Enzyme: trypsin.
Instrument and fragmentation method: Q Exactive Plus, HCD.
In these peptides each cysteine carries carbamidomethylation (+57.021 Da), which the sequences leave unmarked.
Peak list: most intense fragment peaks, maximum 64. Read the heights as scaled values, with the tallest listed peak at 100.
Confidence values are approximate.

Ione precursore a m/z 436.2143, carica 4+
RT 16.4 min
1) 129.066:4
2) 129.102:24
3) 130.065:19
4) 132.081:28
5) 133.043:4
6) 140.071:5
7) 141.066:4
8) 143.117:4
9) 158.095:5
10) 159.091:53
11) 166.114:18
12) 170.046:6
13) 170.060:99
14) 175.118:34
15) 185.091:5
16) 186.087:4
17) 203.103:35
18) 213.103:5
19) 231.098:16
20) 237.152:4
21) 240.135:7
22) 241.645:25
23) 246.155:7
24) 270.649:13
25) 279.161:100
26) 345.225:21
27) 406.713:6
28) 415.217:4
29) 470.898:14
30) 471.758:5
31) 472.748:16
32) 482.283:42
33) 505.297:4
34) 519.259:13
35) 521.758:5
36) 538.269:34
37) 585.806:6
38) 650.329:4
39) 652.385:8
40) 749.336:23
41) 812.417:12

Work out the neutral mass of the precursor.
Result 1740.828 Da; calc: (m/z − 1.00728) × 4.

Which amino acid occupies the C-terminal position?
Arginine, R.

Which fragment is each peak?
175.118 -> y1 +R, 246.155 -> y2 +A, 345.225 -> y3 +V, 482.283 -> y4 +H, 241.645 -> y4++, 652.385 -> y6 +GI, 812.417 -> y7 +C, 406.713 -> y7++, 521.758 -> y9++ +TE, 585.806 -> y10++ +K, 650.329 -> y11++ +E, 519.259 -> y14+++ +AGQ, 133.043 -> immonium C(cam), 159.091 -> immonium W

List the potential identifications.
  WAGQEKTECGIHVAR, probable

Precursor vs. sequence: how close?
Referenced to the computed m/z of 436.2164, the error is -4.9 ppm.

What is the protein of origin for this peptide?
Adenosine 5'-phosphosulfate reductase (cysH, A0A0H3C7B1), residues 218 to 232.

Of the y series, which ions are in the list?
y1, y2, y3, y4, y6, y7, y9, y10, y11 and y14.

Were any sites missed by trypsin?
The enzyme failed to cut after K6, giving a count of 1.